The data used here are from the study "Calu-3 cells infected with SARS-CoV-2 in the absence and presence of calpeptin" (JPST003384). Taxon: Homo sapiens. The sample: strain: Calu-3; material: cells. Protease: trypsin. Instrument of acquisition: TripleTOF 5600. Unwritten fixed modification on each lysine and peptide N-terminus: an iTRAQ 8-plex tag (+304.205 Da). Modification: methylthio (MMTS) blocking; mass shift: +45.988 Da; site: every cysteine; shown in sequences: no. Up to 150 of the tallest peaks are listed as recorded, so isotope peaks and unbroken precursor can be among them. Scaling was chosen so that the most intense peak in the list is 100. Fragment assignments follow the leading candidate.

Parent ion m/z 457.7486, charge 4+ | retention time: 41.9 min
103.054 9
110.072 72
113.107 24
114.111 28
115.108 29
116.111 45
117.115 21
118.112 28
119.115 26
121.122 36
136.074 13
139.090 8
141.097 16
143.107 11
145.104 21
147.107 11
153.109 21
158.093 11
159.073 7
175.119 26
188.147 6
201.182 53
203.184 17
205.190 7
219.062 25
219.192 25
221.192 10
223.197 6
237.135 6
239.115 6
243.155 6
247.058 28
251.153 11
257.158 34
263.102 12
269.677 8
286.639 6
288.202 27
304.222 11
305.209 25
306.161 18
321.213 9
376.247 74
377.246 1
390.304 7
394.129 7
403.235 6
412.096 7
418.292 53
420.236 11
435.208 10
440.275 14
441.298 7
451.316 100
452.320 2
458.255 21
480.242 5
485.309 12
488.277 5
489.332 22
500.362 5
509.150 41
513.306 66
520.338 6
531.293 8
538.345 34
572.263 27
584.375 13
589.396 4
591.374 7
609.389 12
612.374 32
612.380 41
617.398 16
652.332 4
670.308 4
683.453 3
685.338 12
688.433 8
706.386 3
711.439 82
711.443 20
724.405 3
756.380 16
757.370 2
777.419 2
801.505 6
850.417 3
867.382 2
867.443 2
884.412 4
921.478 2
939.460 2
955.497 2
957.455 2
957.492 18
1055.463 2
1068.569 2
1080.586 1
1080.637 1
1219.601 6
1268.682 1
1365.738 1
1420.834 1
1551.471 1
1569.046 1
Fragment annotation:
110.072,H immonium
113.107,reporter
114.111,reporter
115.108,reporter
116.111,reporter
117.115,reporter
118.112,reporter
119.115,reporter
121.122,reporter
257.158,b2++
269.677,y2++
376.247,b1+
412.096,internal-CFD
451.316,y1+
452.320,y1+ isotope
485.309,a2+
509.150,internal-PCFD
513.306,b2+
520.338,y2-H2O+
538.345,y2+
584.375,a3+
591.374,y3-H2O+
609.389,y3+
612.380,b3+
683.453,a4+
711.443,b4+
724.405,y4+
957.492,b6+
1219.601,b8+
Ranked matches:
- AHVVPCFDASK (0.99)
Mods: only the fixed ones
Theoretical neutral mass: 1826.9633 Da
Precursor error: +1.1 ppm
Bonds covered: 9 of 10
Protein: Filamin-A (FLNA, P21333)
Residues: 1152-1162
Protein's organism: Homo sapiens
Observed mass: 1826.965 Da
Residues the ladder does not order: P5-C6